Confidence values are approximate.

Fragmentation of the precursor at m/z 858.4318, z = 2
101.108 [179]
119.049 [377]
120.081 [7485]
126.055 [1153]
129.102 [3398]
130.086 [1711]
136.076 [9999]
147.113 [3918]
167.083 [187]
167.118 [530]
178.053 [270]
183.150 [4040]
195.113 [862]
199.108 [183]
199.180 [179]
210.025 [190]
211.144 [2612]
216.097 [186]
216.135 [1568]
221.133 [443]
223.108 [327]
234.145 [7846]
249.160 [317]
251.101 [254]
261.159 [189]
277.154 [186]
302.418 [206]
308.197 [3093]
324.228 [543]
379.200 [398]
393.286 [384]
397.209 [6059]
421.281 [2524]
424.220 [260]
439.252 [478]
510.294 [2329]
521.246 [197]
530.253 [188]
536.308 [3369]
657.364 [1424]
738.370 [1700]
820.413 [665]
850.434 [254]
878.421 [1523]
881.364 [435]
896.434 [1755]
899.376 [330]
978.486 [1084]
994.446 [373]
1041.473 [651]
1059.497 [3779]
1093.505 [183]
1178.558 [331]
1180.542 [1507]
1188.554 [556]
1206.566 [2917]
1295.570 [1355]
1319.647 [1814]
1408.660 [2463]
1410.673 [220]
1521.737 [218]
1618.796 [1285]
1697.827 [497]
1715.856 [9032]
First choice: PPILDSDGTYFLYSK
Chance of being right: 99%
Mods: none
Elemental formula: C81H118N16O25
Theoretical neutral mass: 1714.8454 Da
Precursor error: +2.1 ppm
Explained intensity: 94%
Cleavages seen: 13 of 14
Precursor neutral mass: 1714.849 Da
Assignments:
* 101.11 = Imm-K
* 120.08 = Imm-F
* 129.10 = y1-18
* 130.09 = y1-17
* 136.08 = Imm-Y
* 147.11 = y1
* 167.12 = a2
* 183.15 = int PI-28
* 195.11 = b2
* 211.14 = int PI
* 216.14 = y2-18
* 223.11 = int YS-28
* 234.15 = y2
* 249.16 = int LY-28
* 251.10 = int YS
* 261.16 = int FL
* 277.15 = int LY
* 308.20 = b3
* 324.23 = int PIL
* 379.20 = y3-18
* 393.29 = a4
* 397.21 = y3
* 421.28 = b4
* 424.22 = int YFL
* 439.25 = int PILD
* 510.29 = y4
* 536.31 = b5
* 657.36 = y5
* 738.37 = b7
* 820.41 = y6
* 878.42 = b9-18
* 896.43 = b9
* 978.49 = y8
* 1041.47 = b10-18
* 1059.50 = b10
* 1093.51 = y9
* 1180.54 = y10
* 1188.55 = b11-18
* 1206.57 = b11
* 1295.57 = y11
* 1319.65 = b12
* 1408.66 = y12
* 1521.74 = y13
* 1618.80 = y14
* 1715.86 = precursor

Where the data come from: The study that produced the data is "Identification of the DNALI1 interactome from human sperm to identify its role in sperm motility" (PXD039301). The sample was obtained from Homo sapiens. The study asks which proteins interact with the inner dynein arm light intermediate chain DNALI1 in human sperm, to explain its role in sperm motility and asthenospermia. DNALI1 was immunoprecipitated from sperm of fertile men and compared with IgG control pull-downs, in triplicate. Experimental condition: material: sperm; treatment: anti-DNALI1 immunoprecipitation; extract: immunoprecipitate, in-gel digest. The protease here was trypsin. Instrument: Orbitrap Fusion. Fragment m/z values are singly charged equivalents where a charge could be assigned, and as recorded otherwise.